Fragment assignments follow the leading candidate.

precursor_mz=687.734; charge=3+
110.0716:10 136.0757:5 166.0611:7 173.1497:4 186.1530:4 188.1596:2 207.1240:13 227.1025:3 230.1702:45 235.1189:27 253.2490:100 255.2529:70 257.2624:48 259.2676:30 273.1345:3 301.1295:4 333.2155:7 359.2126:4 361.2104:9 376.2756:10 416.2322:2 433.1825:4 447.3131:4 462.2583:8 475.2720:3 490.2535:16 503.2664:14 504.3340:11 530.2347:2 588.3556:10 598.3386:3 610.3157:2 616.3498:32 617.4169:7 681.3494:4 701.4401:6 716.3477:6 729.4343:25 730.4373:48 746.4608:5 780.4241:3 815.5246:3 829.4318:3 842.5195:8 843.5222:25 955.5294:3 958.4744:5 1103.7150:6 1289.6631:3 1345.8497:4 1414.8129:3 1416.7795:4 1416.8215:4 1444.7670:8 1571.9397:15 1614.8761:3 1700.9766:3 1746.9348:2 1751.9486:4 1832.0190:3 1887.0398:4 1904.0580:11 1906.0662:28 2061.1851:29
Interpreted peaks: 376.2756 is y1, 447.3131 is y2, 504.3340 is y3, 617.4169 is y4, 746.4608 is y5, 1103.7150 is y6, 1345.8497 is y8, 1571.9397 is y10, 1700.9766 is y11, 361.2104 is b1, 490.2535 is b2, 716.3477 is b4, 829.4318 is b5, 958.4744 is b6, 1444.7670 is b8, 1614.8761 is b10, 729.4343 is y5-NH3, 333.2155 is a1, 462.2583 is a2, 1416.7795 is a8, 2061.1851 is prec, 230.1702 is intact tag
Sequence: (+229.16)-MEPELEK(+229.16)EIGAK(+229.16) (secure, 99%)
PTMs: a TMT 6/10/11-plex tag on the N-terminus, a TMT 6/10/11-plex tag on K7 and a TMT 6/10/11-plex tag on K12 | Elemental formula: C83[13C]12H160N17[15N]3O27S | Calculated mass: 2060.1796 Da | Cleavages seen: 10 of 11

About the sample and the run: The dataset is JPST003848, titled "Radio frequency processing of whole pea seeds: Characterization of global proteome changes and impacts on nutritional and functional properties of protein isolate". Taxonomy: Lathyrus oleraceus subsp. oleraceus. The sample: material: seed protein isolate. The digest was prepared with trypsin. Data acquired on Q Exactive.